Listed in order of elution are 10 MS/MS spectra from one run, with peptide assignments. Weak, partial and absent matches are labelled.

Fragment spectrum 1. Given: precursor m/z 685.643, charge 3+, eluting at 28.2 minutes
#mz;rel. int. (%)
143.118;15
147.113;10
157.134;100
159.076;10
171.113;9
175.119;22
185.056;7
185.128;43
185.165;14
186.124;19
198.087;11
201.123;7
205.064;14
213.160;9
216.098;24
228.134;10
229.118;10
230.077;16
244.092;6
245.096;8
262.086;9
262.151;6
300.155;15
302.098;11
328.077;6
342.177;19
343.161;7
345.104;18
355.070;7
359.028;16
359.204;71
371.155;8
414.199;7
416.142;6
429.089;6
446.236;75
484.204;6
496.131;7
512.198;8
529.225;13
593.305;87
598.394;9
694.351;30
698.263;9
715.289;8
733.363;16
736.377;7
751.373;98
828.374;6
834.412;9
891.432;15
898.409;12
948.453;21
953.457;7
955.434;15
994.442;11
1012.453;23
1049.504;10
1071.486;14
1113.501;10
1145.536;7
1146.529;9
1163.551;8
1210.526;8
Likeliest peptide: ALDNDQ[Deamidated]GLNTGGM[Oxidation]GTFSPSR (prob. 90%)
Matched intensity: 84%
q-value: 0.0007
Precursor neutral mass: 2053.907 Da
Fragment ions: 143.118 int GL-CO; 157.134 a2; 159.076 int TG; 171.113 int GL; 175.119 y1; 185.128 b2; 198.087 int NT-H2O; 201.123 int LD-CO; 205.064 int GM[Oxidation]; 216.098 int NT; 228.134 int LN; 229.118 int LD; 230.077 int DN; 262.086 int GGM[Oxidation]; 262.151 y2; 300.155 b3; 302.098 int DQ[Deamidated]G; 342.177 y3-NH3; 343.161 int LDN; 345.104 int DND; 359.204 y3; 414.199 b4; 416.142 int NDQ[Deamidated]G; 446.236 y4; 512.198 b5-NH3; 529.225 b5; 593.305 y5; 694.351 y6; 698.263 b7-NH3; 715.289 b7; 733.363 y7-H2O; 751.373 y7; 828.374 b8; 834.412 y8-CH4SO; 891.432 y9-CH4SO; 898.409 y8; 948.453 y10-CH4SO; 955.434 y9; 994.442 y10-H2O; 1012.453 y10; 1049.504 y11-CH4SO; 1113.501 y11; 1163.551 y12-CH4SO; 1210.526 y12-NH3

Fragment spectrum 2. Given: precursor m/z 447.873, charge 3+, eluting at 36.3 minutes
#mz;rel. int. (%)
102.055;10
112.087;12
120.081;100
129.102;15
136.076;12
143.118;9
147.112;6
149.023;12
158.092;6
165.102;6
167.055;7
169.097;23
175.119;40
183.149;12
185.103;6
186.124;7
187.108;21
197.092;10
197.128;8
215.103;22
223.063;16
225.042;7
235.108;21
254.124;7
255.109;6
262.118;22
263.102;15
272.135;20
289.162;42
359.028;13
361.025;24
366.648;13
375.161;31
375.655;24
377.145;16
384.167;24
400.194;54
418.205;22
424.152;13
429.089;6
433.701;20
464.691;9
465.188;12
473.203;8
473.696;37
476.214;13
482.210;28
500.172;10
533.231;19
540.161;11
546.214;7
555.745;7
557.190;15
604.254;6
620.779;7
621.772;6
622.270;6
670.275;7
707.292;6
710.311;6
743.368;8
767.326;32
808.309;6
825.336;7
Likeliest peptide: VDFNVPLDENR and an aluminium ion in place of three protons (+23.958 Da), position not fixed by the fragments (prob. 90%)
Precursor neutral mass: 1340.597 Da
Fragment ions: 102.055 E immonium; 112.087 R-NH3 immonium; 120.081 F immonium; 158.092 y1-NH3; 175.119 y1; 187.108 a2; 197.092 b2-H2O; 197.128 int VP; 215.103 b2; 235.108 int DF-CO; 262.118 int FN; 263.102 int DF; 272.135 y2-NH3; 289.162 y2; 375.161 y6-H2O++; 375.655 y6-NH3++; 377.145 int DFN; 384.167 y6++; 400.194 y3-H2O; 418.205 y3; 433.701 y7++; 476.214 b4; 482.210 y8-NH3++; 540.161 y4-NH3; 555.745 y9-NH3++; 557.190 y4; 621.772 y10++; 622.270 y10++ isotope; 670.275 y5; 767.326 y6

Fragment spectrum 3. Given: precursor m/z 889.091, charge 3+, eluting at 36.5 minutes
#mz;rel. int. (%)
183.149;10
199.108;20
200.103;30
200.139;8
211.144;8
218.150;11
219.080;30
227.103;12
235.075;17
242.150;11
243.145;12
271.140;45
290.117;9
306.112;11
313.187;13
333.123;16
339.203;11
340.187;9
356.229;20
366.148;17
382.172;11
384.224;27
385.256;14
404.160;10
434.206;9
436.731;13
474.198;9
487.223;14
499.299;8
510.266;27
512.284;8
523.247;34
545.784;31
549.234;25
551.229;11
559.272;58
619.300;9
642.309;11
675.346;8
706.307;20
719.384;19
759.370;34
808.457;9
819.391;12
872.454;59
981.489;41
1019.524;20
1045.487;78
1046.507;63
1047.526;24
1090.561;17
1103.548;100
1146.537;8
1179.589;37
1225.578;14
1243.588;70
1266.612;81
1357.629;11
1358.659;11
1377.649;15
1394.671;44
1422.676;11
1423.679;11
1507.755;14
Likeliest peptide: SMAKDPIIFAM[Dioxidation]ANPTPEIM[Oxidation]PDEAK (prob. 20%); or SM[Oxidation]AKDPIIFAM[Dioxidation]ANPTPEIMPDEAK (prob. 15%); or another sequence or form (prob. 65%)
The fragments leave the site open.
Precursor neutral mass: 2664.251 Da
Fragment ions for the first candidate: 200.139 y2-H2O; 218.150 y2; 219.080 b2; 290.117 b3; 306.112 int AM[Dioxidation]A; 340.187 int PEI; 487.223 int PEIM[Oxidation]; 523.247 y9++; 559.272 y5; 619.300 b11++; 642.309 y6-CH4SO; 706.307 y6; 819.391 y7; 981.489 y9-CH4SO; 1045.487 y9; 1146.537 y10; 1179.589 y11-CH4SO; 1225.578 y11-H2O; 1243.588 y11; 1357.629 y12; 1422.676 b13; 1423.679 b13 isotope

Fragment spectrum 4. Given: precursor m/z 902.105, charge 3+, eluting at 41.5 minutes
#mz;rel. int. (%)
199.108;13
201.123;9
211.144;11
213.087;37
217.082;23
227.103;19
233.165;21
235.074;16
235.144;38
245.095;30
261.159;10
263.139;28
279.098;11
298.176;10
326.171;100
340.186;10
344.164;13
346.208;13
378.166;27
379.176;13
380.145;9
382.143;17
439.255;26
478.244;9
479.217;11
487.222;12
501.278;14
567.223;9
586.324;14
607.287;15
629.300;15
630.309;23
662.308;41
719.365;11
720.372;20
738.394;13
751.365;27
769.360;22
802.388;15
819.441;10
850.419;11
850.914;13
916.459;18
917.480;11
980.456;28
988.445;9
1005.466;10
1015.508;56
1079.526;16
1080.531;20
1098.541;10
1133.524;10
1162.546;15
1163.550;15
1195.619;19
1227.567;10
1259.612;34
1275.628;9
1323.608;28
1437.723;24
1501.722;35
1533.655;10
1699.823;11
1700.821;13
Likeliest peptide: DPIIFAM[Dioxidation]ANPTPEIM[Oxidation]PDEAKEAGAK (prob. 40%); or another sequence or form (prob. 60%)
Precursor neutral mass: 2703.293 Da
Fragment ions: 201.123 y2-NH3; 213.087 b2; 298.176 a3; 326.171 b3; 340.186 int PEI; 346.208 y4; 382.143 int FAM[Dioxidation]; 439.255 b4; 487.222 int PEIM[Oxidation]; 586.324 b5; 719.365 y14-CH4SO++; 751.365 y14++; 802.388 b7-H2O; 850.419 y16++; 850.914 y16++ isotope; 988.445 b9-NH3; 1005.466 b9; 1015.508 y10; 1098.541 y11-CH4SO; 1133.524 y21++; 1162.546 y11; 1163.550 y11 isotope; 1275.628 y12; 1437.723 y14-CH4SO; 1501.722 y14; 1699.823 y16; 1700.821 y16 isotope

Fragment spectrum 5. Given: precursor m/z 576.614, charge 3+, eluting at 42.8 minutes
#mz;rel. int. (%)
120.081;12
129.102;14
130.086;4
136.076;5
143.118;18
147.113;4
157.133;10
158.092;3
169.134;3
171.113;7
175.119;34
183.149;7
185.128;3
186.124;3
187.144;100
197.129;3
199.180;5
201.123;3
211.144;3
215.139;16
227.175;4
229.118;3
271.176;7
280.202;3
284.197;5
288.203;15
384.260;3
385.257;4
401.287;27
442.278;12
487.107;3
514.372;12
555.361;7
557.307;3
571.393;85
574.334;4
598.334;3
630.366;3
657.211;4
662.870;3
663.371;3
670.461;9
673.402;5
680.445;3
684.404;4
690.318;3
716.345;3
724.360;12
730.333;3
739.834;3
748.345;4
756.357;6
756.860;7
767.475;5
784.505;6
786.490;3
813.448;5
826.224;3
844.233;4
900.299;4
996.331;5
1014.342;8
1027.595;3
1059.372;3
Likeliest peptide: TLDEAM[Oxidation]AGDNVGLLLR and an aluminium ion in place of three protons (+23.958 Da), position not fixed by the fragments (prob. 90%)
Precursor neutral mass: 1726.820 Da
Fragment ions: 143.118 int GL-CO; 158.092 y1-NH3; 171.113 int GL; 175.119 y1; 187.144 a2; 197.129 b2-H2O; 199.180 int LL-CO; 201.123 int LD-CO; 215.139 b2; 227.175 int LL; 229.118 int LD; 271.176 y2-NH3; 284.197 int GLL; 288.203 y2; 384.260 y3-NH3; 401.287 y3; 514.372 y4; 571.393 y5; 670.461 y6; 748.345 y14-H2O++; 767.475 y7-NH3; 784.505 y7

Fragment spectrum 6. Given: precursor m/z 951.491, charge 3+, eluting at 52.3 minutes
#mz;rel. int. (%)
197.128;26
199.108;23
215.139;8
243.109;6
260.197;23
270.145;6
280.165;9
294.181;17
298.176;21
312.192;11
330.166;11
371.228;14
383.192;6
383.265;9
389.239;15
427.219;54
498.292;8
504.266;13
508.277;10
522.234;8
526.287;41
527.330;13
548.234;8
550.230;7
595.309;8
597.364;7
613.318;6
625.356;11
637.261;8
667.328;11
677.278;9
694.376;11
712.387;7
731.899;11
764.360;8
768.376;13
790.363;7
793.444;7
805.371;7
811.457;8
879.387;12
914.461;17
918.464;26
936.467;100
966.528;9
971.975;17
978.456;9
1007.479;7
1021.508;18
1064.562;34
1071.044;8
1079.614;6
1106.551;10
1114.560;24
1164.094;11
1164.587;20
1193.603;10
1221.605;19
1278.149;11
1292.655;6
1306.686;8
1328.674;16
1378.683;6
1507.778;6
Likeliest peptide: VPTLDVSVVDLTC[Trioxidation]RLEKPATYDEIK (prob. 85%); or another sequence or form (prob. 15%)
Matched intensity: 86%
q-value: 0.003
Precursor neutral mass: 2851.451 Da
Fragment ions: 197.128 b2; 199.108 int PT; 215.139 int TL; 260.197 y2; 270.145 int PAT; 280.165 b3-H2O; 294.181 int PTL-H2O; 298.176 b3; 312.192 int PTL; 330.166 int TLD; 371.228 y3-H2O; 389.239 y3; 427.219 int PTLD; 498.292 a5; 504.266 y4; 508.277 b5-H2O; 522.234 int LTC[Trioxidation]R; 526.287 b5; 527.330 int RLEK; 548.234 int PATYD; 550.230 int C[Trioxidation]RLE; 597.364 a6; 613.318 int PTLDVS; 625.356 b6; 667.328 y5; 677.278 int PATYDE; 694.376 b7-H2O; 712.387 b7; 731.899 y12++; 768.376 y6; 793.444 b8-H2O; 811.457 b8; 914.461 y15++; 918.464 y8-H2O; 936.467 y8; 971.975 y16++; 1021.508 y17++; 1064.562 y9; 1071.044 y18++; 1114.560 y19++; 1164.094 y20++; 1164.587 y20++ isotope; 1193.603 y10; 1221.605 y21++; 1278.149 y22++; 1306.686 y11; 1328.674 y23++

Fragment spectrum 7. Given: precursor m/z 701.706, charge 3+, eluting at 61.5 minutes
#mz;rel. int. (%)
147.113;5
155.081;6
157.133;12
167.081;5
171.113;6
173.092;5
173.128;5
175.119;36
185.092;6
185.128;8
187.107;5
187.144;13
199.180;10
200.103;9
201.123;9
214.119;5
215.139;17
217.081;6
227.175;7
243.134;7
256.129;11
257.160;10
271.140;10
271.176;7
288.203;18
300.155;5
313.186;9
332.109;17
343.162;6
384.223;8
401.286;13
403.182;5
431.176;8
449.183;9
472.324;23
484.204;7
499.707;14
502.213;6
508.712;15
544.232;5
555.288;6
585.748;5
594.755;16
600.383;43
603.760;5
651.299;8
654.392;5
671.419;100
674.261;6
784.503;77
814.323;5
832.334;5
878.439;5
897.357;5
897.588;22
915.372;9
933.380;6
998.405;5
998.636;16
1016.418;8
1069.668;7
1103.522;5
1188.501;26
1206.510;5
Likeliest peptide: TN[Deamidated]DVAGDGTTTATLLAQAIIR (prob. 98%)
Matched intensity: 78%
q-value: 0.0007
Precursor neutral mass: 2102.096 Da
Fragment ions: 155.081 int TA-H2O; 157.133 int LA-CO; 171.113 int VA; 173.092 int TA; 175.119 y1; 185.128 int LA; 187.144 int TL-CO; 199.180 int LL-CO; 200.103 int AQ; 215.139 int TL; 217.081 b2; 227.175 int LL; 271.140 int AQA; 271.176 y2-NH3; 288.203 y2; 313.186 int LAQ; 332.109 b3; 343.162 int DVAG; 384.223 int LAQA; 401.286 y3; 403.182 a4; 431.176 b4; 472.324 y4; 484.204 b5-H2O; 502.213 b5; 600.383 y5; 654.392 y6-NH3; 671.419 y6; 674.261 b7; 784.503 y7; 814.323 b9-H2O; 832.334 b9; 897.588 y8; 915.372 b10-H2O; 933.380 b10; 998.636 y9; 1016.418 b11-H2O; 1069.668 y10; 1188.501 b13-H2O; 1206.510 b13

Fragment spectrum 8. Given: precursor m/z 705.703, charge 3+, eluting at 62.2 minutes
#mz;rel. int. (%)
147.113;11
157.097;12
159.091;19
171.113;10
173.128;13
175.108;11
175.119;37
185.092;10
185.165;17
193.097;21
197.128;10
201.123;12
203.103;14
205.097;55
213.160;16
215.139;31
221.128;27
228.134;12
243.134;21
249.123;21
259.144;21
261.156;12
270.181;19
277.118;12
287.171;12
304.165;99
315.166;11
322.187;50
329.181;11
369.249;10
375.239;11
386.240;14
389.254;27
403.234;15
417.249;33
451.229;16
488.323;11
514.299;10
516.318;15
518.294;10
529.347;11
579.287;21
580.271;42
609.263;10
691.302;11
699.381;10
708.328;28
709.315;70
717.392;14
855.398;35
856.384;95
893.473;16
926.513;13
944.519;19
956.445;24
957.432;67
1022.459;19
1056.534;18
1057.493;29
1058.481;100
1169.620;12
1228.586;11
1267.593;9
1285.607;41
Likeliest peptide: FGVIVGSGIGGITTFEEQ[Deamidated]FR (prob. 99%)
Matched intensity: 72%
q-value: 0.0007
Precursor neutral mass: 2114.087 Da
Fragment ions: 157.097 int GV; 171.113 int GI; 175.108 int TT-CO; 175.119 y1; 185.092 int TT-H2O; 185.165 int VI-CO; 197.128 int IT-H2O; 203.103 int TT; 205.097 b2; 213.160 int VI; 215.139 int IT; 221.128 int TF-CO; 228.134 int GIG; 249.123 int TF; 270.181 int GVI; 277.118 int FE; 304.165 b3; 315.166 int GSGI; 322.187 y2; 329.181 int GGIT; 369.249 int GVIV; 389.254 a4; 417.249 b4; 451.229 y3; 488.323 a5; 516.318 b5; 580.271 y4; 691.302 y5-H2O; 699.381 b8-H2O; 709.315 y5; 717.392 b8; 856.384 y6; 926.513 b11-H2O; 944.519 b11; 957.432 y7; 1058.481 y8; 1228.586 y10; 1267.593 y11-H2O; 1285.607 y11

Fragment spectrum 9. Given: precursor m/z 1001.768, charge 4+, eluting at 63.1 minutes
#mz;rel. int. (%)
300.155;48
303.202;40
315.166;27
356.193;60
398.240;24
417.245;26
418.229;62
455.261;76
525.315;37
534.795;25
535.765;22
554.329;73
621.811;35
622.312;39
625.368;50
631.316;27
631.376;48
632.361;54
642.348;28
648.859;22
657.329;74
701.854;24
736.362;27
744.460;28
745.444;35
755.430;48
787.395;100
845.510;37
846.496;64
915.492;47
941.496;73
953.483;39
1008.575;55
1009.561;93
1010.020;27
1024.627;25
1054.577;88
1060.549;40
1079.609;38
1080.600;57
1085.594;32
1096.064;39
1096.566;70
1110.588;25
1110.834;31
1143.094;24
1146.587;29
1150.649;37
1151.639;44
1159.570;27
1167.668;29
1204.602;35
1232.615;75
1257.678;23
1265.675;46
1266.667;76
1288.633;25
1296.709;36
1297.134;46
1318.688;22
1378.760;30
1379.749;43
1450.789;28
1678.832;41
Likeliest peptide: VGEDKLIGEIIELEGDTATIQVYEETAGIKPGETVER selected as M+2 (prob. 99%)
Matched intensity: 39%
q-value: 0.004
Precursor neutral mass: 4003.043 Da (M+2 peak)
Fragment ions: 300.155 int IGE; 534.795 y10-NH3++; 642.348 b6; 648.859 b12++; 755.430 b7; 787.395 y7; 915.492 y8; 941.496 b9; 953.483 y17++; 1010.020 y18++; 1054.577 b10; 1060.549 y19++; 1085.594 y10; 1096.064 y20++; 1096.566 y20++ isotope; 1146.587 y21++; 1150.649 b11-NH3; 1167.668 b11; 1232.615 y23++; 1257.678 y12; 1288.633 y24-NH3++; 1296.709 b12; 1297.134 y24++; 1678.832 y15

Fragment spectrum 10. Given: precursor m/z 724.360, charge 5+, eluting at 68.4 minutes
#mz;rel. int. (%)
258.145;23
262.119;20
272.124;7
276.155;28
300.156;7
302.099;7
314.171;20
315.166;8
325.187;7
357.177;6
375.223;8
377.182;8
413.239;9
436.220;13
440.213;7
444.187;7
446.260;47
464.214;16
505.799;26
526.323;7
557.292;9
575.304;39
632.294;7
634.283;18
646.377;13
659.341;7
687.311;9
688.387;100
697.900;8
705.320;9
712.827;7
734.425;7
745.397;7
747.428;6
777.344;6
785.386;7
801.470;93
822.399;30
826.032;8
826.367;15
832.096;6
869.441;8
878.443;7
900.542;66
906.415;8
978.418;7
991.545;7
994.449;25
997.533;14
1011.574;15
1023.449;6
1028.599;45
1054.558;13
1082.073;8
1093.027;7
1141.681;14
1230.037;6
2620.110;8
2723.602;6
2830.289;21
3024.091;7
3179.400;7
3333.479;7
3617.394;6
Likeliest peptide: DKGYSTAVGDEGGFAPNLKTDEEAIQVILEAVEK with an aluminium ion in place of three protons (+23.958 Da) (unlocalised) (prob. 40%); or another sequence or form (prob. 60%)
Precursor neutral mass: 3616.764 Da
Fragment ions: 258.145 y2-H2O; 262.119 int GGF; 272.124 int VGD; 276.155 y2; 300.156 int EAV; 302.099 int GDE; 314.171 int EAI; 325.187 int PNL; 375.223 y3; 413.239 int LEAV; 436.220 a4; 440.213 b9++; 446.260 y4; 464.214 b4; 505.799 y9-H2O++; 557.292 y5-H2O; 575.304 y5; 634.283 b6-H2O; 688.387 y6; 705.320 b7-H2O; 801.470 y7; 822.399 b8; 826.367 b24+++; 900.542 y8; 994.449 b10; 1011.574 y9-NH3; 1028.599 y9; 1141.681 y10; 1230.037 b24-H2O++

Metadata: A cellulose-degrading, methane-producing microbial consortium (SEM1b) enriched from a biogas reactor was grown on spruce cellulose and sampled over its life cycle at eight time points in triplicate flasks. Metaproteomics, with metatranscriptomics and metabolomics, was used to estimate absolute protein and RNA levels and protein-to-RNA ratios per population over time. Conditions of this sample: organism: SEM1b microbial consortium (Ruminiclostridium thermocellum, Coprothermobacter proteolyticus, Methanothermobacter thermautotrophicus and others); material: cells from culture; medium: spruce cellulose medium; time: 23 h. The enzyme used for digestion was trypsin. Run on Q Exactive, fragmented with HCD.